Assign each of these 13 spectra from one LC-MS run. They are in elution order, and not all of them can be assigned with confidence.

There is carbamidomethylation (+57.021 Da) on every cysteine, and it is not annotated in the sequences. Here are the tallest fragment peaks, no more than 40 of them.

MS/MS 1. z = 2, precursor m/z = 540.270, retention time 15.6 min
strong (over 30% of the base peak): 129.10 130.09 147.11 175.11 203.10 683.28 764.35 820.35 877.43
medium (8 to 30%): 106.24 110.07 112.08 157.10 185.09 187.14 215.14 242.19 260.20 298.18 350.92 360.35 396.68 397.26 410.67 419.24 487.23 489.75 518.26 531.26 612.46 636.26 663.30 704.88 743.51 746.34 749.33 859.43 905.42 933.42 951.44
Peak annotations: 110.07 immonium H, 129.10 y1-H2O, 130.09 y1-NH3, 147.11 y1, 175.11 a2, 185.09 b2-H2O, 187.14 int TI-CO, 203.10 b2, 215.14 int TI, 242.19 y2-H2O, 260.20 y2, 298.18 b3-H2O, 397.26 y3, 410.67 b7^2+, 489.75 y8^2+, 531.26 prec-H2O^2+, 663.30 y5, 683.28 b6, 746.34 y6-H2O, 764.35 y6, 820.35 b7, 859.43 y7-H2O, 877.43 y7, 933.42 b8
Possible peptides:
1. TTITEDHLK with a sodium ion in place of a proton (+21.982 Da); the site is not settled [90%]

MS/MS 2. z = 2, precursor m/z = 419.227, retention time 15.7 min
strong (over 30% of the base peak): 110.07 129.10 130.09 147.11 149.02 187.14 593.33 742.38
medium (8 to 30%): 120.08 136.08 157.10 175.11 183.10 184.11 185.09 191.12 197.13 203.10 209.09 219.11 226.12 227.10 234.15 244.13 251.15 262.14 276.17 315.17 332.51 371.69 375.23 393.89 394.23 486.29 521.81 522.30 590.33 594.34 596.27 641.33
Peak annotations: 120.08 immonium F, 129.10 y1-H2O, 130.09 y1-NH3, 147.11 y1, 226.12 b2-H2O, 227.10 b2-NH3, 244.13 b2, 262.14 y2, 315.17 b3, 375.23 y3, 593.33 y5
Possible peptides:
1. DKAFLDK with an M+1 precursor [90%]
Bonds covered: 5 of 6 | Order taken from the database: D1-K2

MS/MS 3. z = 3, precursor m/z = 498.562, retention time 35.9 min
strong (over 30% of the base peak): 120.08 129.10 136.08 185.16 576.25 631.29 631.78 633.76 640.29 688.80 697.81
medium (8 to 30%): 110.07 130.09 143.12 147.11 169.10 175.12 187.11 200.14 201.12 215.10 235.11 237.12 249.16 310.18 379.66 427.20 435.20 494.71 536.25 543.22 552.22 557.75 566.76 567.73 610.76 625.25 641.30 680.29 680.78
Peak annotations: 120.08 immonium F, 129.10 y1-H2O, 130.09 y1-NH3, 136.08 immonium Y, 147.11 y1, 187.11 a2, 215.10 b2, 310.18 y2, 427.20 y9^3+, 557.75 y8-H2O^2+, 566.76 y8^2+, 631.29 y9-H2O^2+, 631.78 y9-NH3^2+, 640.29 y9^2+, 688.80 y10-H2O^2+, 697.81 y10^2+
Possible peptides:
1. VDFNKDWIQYK with a calcium ion in place of two protons (+37.947 Da); the site is not settled [90%]

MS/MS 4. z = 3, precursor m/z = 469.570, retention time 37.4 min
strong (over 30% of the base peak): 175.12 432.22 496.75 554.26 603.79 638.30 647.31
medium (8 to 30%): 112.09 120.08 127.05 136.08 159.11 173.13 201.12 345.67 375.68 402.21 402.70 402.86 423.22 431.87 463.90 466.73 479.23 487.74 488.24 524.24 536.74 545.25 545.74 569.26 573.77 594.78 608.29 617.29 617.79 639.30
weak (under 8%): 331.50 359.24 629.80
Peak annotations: nothing assigned
Possible peptides: no confident match

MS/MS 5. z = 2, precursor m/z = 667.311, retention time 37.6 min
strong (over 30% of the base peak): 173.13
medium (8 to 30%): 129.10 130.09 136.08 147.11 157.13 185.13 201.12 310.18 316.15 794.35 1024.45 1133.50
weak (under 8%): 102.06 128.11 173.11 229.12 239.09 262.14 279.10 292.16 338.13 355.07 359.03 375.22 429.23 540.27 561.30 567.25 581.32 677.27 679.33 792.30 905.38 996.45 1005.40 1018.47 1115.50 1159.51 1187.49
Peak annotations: 102.06 immonium E, 129.10 y1-H2O, 130.09 y1-NH3, 136.08 immonium Y, 147.11 y1, 173.13 a2, 201.12 b2, 229.12 int ID, 292.16 y2-H2O, 310.18 y2, 316.15 b3, 429.23 b4, 540.27 y4, 567.25 y9^2+, 677.27 y5, 792.30 y6, 794.35 b7, 905.38 y7, 996.45 a9, 1018.47 y8, 1024.45 b9, 1115.50 y9-H2O, 1133.50 y9, 1159.51 a10, 1187.49 b10
Possible peptides:
1. SIDLLDDTEYK with a sodium ion in place of a proton (+21.982 Da); the site is not settled [90%]

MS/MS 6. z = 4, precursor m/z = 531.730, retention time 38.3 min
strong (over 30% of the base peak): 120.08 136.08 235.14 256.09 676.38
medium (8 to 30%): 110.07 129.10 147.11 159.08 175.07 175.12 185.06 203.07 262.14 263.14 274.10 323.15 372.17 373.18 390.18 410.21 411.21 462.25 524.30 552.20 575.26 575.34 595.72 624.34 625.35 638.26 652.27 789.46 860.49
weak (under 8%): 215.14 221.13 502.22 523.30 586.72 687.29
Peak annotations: 110.07 immonium H, 120.08 immonium F, 136.08 immonium Y, 235.14 a2, 256.09 int DSA-H2O, 263.14 b2, 274.10 int DSA, 323.15 int ANH, 390.18 y3, 575.26 y5, 687.29 y13^2+
Possible peptides:
1. YVASGDSAAAGDSLFVANHAY plus a calcium ion in place of two protons (+37.947 Da), site not determined [40%]
2. none of these [60%]

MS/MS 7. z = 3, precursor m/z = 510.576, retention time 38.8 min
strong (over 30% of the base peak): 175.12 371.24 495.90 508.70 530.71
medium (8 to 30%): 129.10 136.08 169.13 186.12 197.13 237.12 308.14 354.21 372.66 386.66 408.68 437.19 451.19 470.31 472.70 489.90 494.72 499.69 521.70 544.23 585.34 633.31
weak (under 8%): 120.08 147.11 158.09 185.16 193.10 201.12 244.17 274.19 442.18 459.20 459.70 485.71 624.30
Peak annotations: 136.08 immonium Y, 158.09 y1-NH3, 169.13 int VP-CO, 175.12 y1, 186.12 y3^2+, 197.13 int VP, 201.12 int SL, 237.12 a2, 274.19 y2, 354.21 y3-NH3, 371.24 y3, 470.31 y4, 585.34 y5, 624.30 y11-H2O^2+, 633.31 y11^2+
Possible peptides:
1. TYSLAIEEDVPVR with a calcium ion in place of two protons (+37.947 Da) (unlocalised) [90%]

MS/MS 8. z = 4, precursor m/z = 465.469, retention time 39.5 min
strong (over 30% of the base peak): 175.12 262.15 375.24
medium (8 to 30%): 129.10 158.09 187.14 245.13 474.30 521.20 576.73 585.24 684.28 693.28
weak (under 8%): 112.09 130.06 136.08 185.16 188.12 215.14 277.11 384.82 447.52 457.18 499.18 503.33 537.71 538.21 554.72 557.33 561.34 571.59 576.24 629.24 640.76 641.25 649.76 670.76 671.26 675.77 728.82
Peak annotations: 112.09 immonium R-NH3, 158.09 y1-NH3, 175.12 y1, 187.14 int TL-CO, 188.12 y3^2+, 215.14 int TL, 245.13 y2-NH3, 262.15 y2, 375.24 y3, 474.30 y4, 537.71 y9^2+, 557.33 b5, 561.34 y5, 576.24 b10-H2O^2+, 576.73 b10-NH3^2+, 585.24 b10^2+, 640.76 b11-H2O^2+, 641.25 b11-NH3^2+, 649.76 b11^2+, 684.28 b12-H2O^2+, 693.28 b12^2+
Possible peptides:
1. KTLVDEVCADESVLSR with a calcium ion in place of two protons (+37.947 Da) (unlocalised) [90%]

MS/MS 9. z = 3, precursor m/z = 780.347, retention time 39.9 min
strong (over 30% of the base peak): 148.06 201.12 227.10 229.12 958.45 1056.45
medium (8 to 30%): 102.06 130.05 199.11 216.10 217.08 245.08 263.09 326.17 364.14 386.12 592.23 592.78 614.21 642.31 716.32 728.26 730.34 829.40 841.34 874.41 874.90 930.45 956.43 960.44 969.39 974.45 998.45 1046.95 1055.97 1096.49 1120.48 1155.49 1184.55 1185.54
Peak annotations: nothing assigned
Possible peptides: unidentified

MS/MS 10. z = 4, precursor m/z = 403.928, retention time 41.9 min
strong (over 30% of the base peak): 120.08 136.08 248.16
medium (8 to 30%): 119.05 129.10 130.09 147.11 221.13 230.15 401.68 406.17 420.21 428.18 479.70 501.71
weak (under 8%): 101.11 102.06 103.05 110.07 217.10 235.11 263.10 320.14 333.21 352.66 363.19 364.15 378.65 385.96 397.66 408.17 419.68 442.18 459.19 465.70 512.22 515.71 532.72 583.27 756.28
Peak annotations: 101.11 immonium K, 120.08 immonium F, 129.10 y1-H2O, 130.09 y1-NH3, 136.08 immonium Y, 147.11 y1, 221.13 a2, 230.15 y2-H2O, 235.11 int FD-CO, 248.16 y2, 263.10 int FD, 363.19 y3, 364.15 b3, 420.21 y4, 583.27 y5
Possible peptides:
1. TFDPEGVVFYGDTK with a calcium ion in place of two protons (+37.947 Da) (unlocalised) [40%]
2. none of these [60%]

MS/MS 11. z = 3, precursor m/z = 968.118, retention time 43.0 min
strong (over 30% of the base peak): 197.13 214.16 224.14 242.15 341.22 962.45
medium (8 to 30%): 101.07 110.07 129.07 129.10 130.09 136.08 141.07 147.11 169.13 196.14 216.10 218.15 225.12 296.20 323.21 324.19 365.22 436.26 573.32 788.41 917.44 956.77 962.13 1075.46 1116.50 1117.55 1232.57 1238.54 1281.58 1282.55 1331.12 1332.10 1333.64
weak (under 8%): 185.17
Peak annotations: 101.07 a1, 110.07 immonium H, 129.10 y1-H2O, 130.09 y1-NH3, 136.08 immonium Y, 147.11 y1, 214.16 a2, 216.10 int SQ, 218.15 y2, 224.14 b2-H2O, 225.12 b2-NH3, 242.15 b2, 323.21 b3-H2O, 324.19 b3-NH3, 341.22 b3, 365.22 y3, 436.26 y4, 573.32 y5, 788.41 y7, 917.44 y8, 962.13 prec-H2O^3+, 962.45 prec-NH3^3+, 1075.46 b10-NH3, 1116.50 y20^2+, 1117.55 y10, 1232.57 y11, 1281.58 y23^2+, 1331.12 y24^2+, 1333.64 y12
Possible peptides:
1. QLVSNENGDLVSQYTDSLESQHAFAK plus a sodium ion in place of a proton (+21.982 Da), site not determined [90%]

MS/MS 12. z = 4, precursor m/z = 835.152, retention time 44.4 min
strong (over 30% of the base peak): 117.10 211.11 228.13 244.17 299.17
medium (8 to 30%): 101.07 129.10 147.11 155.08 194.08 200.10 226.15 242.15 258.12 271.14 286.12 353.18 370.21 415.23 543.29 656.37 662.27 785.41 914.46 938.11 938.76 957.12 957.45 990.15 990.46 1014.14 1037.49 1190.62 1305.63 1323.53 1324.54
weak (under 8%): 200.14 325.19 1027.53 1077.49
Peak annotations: 101.07 immonium Q, 129.10 y1-H2O, 147.11 y1, 155.08 int GP, 200.10 int QA, 200.14 a2, 211.11 b2-NH3, 226.15 y2-H2O, 228.13 b2, 242.15 int LQ, 244.17 y2, 271.14 int QAA, 299.17 b3, 325.19 int AVGP, 353.18 b4-NH3, 370.21 b4, 415.23 y4, 543.29 y5, 656.37 y6, 785.41 y7, 914.46 y8, 938.11 y26^3+, 957.12 y27^3+, 957.45 y27^3+ iso1, 1037.49 y30^3+, 1190.62 y10, 1305.63 y11
Possible peptides:
1. VQAAVGPMTESLGEGQGQAAKDYIEELQGNPK and a sodium ion in place of a proton (+21.982 Da), position not fixed by the fragments [90%]

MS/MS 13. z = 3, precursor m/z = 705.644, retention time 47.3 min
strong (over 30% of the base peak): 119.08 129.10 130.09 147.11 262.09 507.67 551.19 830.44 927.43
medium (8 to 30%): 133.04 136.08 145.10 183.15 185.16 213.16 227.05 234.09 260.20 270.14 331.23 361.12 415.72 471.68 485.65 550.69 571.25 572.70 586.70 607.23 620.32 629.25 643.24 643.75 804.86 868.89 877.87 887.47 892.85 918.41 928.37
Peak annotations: 129.10 y1-H2O, 130.09 y1-NH3, 133.04 immonium C(cam), 147.11 y1, 234.09 a2, 260.20 y2, 262.09 b2, 331.23 y3, 361.12 int CEA, 415.72 y7^2+, 571.25 int PICEA, 804.86 y14-NH3^2+, 830.44 y7, 868.89 y15-H2O^2+, 918.41 y16-H2O^2+, 927.43 y16^2+
Possible peptides:
1. TCVEQGWDSALPICEALK plus a calcium ion in place of two protons (+37.947 Da), site not determined [40%]
2. none of these [60%]

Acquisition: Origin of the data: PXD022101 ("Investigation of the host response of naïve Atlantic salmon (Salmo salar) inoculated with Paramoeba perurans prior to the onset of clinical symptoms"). The sample was obtained from Salmo salar. The protease here was trypsin. Fragmentation was carried out by HCD, with Q Exactive as the instrument.